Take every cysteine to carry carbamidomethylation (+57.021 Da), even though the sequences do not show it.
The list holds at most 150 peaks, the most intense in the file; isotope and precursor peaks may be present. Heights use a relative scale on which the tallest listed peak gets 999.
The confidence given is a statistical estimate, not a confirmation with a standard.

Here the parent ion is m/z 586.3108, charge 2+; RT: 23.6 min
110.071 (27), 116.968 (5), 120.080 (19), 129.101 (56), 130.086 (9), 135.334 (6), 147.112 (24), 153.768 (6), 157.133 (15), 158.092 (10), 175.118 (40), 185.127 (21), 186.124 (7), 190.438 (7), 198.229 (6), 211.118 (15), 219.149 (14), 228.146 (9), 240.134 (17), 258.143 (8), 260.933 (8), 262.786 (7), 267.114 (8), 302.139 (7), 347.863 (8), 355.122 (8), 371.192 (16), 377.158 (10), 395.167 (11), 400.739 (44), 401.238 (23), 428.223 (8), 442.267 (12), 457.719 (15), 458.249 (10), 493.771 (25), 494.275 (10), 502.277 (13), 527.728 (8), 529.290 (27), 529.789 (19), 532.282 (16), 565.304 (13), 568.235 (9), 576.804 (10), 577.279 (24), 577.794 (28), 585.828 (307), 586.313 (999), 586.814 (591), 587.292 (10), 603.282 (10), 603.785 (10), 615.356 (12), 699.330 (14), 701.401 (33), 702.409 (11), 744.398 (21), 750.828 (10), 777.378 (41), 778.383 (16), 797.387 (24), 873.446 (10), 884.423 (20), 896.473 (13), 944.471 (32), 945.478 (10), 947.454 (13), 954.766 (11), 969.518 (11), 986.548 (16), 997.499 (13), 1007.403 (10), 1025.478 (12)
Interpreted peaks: precursor(2+) = 586.313, precursor(2+) M+1 = 586.814, y1 = 175.118, y9 = 944.471, precursor-NH3(2+) = 577.794, y7 = 744.398, b9 = 884.423, b2-NH3 = 211.118, b7 = 699.330, b10 = 997.499, y6 = 615.356, y8 = 873.446, y9 M+1 = 945.478, y1-NH3 = 158.092, b2 = 228.146, b4 = 428.223
Possible peptides:
1) ARAEEAAGQLR [0.99]
Modified residues: none | Formula: C47H82N18O17 | Precursor mass error: -3.0 ppm | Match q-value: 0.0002 | Source protein: Retinol dehydrogenase 14 (RDH14, Q9HBH5) | Position in protein: 78-88 | Species: Homo sapiens | Precursor neutral mass: 1170.607 Da | Order taken from the database: A1-R2, G8-Q9

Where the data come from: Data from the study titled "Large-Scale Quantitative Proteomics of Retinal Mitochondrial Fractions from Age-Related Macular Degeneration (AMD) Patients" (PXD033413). Species of origin: Homo sapiens. Sample details: material: retinal pigment epithelium, organelle-enriched fraction; clinical group: early AMD (Minnesota Grading System stage 2). The protease used was trypsin. Recorded on Orbitrap Fusion Lumos.